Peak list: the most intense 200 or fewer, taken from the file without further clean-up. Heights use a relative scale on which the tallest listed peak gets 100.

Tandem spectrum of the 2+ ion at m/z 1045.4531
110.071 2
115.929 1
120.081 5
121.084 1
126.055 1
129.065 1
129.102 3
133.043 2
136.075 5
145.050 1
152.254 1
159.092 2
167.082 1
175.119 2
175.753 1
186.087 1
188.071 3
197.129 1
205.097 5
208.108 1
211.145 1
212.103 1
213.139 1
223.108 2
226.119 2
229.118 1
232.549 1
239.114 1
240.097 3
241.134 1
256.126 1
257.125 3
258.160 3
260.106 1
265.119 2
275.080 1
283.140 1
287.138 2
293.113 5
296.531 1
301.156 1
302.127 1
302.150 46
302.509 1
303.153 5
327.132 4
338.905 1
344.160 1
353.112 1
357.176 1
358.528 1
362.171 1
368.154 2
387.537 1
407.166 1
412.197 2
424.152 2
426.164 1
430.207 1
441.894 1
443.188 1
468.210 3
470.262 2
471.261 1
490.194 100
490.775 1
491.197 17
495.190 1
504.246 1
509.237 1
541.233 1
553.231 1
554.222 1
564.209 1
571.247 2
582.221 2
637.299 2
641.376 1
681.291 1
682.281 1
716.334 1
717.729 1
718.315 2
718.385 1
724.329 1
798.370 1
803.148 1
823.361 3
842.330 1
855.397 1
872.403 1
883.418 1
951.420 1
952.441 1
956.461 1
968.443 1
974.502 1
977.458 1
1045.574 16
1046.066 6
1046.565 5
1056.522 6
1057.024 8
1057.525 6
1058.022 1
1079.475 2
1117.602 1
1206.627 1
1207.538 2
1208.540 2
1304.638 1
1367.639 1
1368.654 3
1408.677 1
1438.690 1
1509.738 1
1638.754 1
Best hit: YEMASPYTFQGEQQQPW
Confidence in the match: 99%
Theoretical neutral mass: 2088.8887 Da
Backbone bonds with an ion: 8 of 16
Order not fixed by the main ion series: Y1-E2, P6-Y7, T8-Q14
Fragment assignments: 302.15 = y2, 293.11 = b2, 136.08 = imm Y, 120.08 = imm F, 205.10 = y1, 303.15 = y2 M+1, 412.20 = y3-H2O, 159.09 = imm W, 637.30 = int. PYTFQ, 424.15 = b3, 265.12 = a2, 582.22 = b5, 554.22 = a5, 344.16 = int. PYT-H2O, 362.17 = int. PYT, 443.19 = int. QGEQ, 564.21 = b5-H2O, 495.19 = b4, 430.21 = y3, 509.24 = int. PYTF, 842.33 = b7, 121.08 = imm F M+1, 256.13 = int. ASP, 541.23 = y4-NH3

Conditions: The sample: organism: Brassica napus; material: rapeseed protein isolate; extract: alkaline extraction, acid precipitation, soluble at pH 7.2, ultrafiltration 3 kDa. Digest: trypsin. Precursors were fragmented using HCD; instrument: Orbitrap Exploris 480.